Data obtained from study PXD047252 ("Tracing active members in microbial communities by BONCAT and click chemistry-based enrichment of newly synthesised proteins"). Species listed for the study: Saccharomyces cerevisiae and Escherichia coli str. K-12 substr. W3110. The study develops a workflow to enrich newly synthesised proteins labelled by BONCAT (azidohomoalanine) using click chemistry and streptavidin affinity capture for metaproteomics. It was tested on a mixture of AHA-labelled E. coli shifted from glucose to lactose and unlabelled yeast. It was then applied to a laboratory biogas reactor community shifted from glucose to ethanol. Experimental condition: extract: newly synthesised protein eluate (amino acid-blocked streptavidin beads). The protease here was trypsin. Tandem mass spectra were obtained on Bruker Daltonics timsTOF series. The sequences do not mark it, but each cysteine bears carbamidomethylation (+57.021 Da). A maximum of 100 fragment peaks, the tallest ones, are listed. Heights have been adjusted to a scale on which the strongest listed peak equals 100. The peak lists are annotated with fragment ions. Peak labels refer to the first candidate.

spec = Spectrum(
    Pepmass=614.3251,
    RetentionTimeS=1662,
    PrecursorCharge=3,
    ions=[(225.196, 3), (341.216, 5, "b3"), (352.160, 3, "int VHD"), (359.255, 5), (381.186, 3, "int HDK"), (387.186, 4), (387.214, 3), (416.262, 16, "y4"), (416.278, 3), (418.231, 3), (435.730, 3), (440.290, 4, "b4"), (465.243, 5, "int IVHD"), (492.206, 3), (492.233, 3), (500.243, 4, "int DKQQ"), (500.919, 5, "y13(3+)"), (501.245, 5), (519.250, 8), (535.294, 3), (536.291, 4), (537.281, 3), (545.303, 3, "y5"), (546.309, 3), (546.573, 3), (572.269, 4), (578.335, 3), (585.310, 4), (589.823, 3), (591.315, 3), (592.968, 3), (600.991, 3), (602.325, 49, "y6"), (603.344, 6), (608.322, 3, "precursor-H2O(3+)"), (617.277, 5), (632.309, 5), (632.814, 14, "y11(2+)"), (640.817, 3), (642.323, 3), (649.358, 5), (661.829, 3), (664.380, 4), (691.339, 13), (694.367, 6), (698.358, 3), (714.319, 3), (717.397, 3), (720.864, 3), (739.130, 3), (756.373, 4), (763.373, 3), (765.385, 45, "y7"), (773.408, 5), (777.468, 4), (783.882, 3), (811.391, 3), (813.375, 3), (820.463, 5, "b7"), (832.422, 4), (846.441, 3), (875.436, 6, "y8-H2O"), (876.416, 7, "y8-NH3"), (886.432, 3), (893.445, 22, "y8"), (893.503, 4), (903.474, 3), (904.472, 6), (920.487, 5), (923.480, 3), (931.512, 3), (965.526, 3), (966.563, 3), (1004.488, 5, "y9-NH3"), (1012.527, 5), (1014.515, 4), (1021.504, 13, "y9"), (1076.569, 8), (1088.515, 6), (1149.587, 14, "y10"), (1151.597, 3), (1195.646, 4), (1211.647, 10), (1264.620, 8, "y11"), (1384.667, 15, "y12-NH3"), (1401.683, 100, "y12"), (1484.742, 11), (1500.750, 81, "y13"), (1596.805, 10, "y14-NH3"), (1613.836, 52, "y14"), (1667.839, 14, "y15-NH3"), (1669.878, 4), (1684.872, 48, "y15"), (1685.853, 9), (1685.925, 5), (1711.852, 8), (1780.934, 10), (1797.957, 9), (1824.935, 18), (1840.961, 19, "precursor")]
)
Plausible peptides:
1. (+43.01)-IAIVHDKQQYGEGLAR	75%
Precursor neutral mass: 1839.953 Da